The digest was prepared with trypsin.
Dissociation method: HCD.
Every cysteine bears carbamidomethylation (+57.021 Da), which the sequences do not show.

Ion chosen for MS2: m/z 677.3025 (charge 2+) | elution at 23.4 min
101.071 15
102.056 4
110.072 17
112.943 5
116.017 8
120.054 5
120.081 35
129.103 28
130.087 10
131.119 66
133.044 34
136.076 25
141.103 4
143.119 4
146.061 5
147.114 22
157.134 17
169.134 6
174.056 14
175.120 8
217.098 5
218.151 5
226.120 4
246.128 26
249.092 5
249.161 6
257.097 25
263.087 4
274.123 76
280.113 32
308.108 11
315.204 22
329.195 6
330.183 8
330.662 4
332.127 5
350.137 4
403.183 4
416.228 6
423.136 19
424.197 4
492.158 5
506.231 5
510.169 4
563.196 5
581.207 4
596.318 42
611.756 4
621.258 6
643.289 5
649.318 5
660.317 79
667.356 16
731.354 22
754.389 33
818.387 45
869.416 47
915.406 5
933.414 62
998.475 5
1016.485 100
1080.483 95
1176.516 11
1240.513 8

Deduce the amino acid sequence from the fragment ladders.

The uncharged mass of the precursor at m/z 677.3025 (2+) is 1352.590 Da.

The y ladder begins at 19.018 (water plus a proton) and is read from the C-terminus:
y1 175.120: +156.102 = R
y3 329.195: +154.075 = a gap, perhaps G + P
y4 416.228: +87.033 = S
y6 660.317: +244.089 = a gap, perhaps D + E, or M(+15.99) + P
y7 731.354: +71.037 = A
y8 818.387: +87.033 = S
y9 933.414: +115.027 = D
y10 1080.483: +147.069 = F
y11 1240.513: +160.030 = C(+57.02)
Delta mass, final y ion to intact peptide (MH+): 113.08 = L/I

That gives LCFDSA[244.089]S[154.075]R; these steps do not settle the rest. I and L are not distinguished.

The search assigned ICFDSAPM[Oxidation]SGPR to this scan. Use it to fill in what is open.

244.089: PM[Oxidation], 244.088 by calculation
154.075: GP, 154.074 by calculation
The peptide's calculated mass is 1352.585 Da.

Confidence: confident, 99%
Matched peaks: F immonium (120.081), C(cam) immonium (133.044), y1 (175.120), a2 (246.128), b2 (274.123), y3 (329.195), y6++ (330.662), int(PM[Oxidation]S) (332.127), int(FDS) (350.137), b3-H2O (403.183), y4 (416.228), int(CFD) (423.136), int(CFDS) (510.169), y6-CH4SO (596.318), y11-H2O++ (611.756), y6-NH3 (643.289), y6 (660.317), y7-CH4SO (667.356), y7 (731.354), y8-CH4SO (754.389), y8 (818.387), y9-CH4SO (869.416), y9-H2O (915.406), y9 (933.414), y10-CH4SO (1016.485), y10 (1080.483), y11-CH4SO (1176.516), y11 (1240.513)